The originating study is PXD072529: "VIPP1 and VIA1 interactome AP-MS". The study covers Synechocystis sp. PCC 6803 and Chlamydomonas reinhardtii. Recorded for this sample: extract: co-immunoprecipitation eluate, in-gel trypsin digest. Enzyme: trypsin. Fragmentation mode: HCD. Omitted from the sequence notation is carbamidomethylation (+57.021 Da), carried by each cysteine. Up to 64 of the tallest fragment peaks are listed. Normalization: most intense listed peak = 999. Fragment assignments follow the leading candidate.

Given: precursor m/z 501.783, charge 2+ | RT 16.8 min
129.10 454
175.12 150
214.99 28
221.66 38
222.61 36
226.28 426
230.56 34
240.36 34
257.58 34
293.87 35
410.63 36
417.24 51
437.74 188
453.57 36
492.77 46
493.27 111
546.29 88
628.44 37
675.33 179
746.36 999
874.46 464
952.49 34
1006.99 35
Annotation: 175.12 = y1, 417.24 = y3, 437.74 = y7++, 492.77 = p-H2O++, 493.27 = p-NH3++, 546.29 = y4, 675.33 = y5, 746.36 = y6, 874.46 = y7
First choice: KKAEELER
Assignment confidence: 99%
PTMs: none | Molecular formula: C42H75N13O15 | Theoretical neutral mass: 1001.5506 Da | Explained intensity: 64% | Protein's organism: Chlamydomonas reinhardtii | Measured neutral mass: 1001.551 Da | Residues whose order the peaks leave open: L6-E7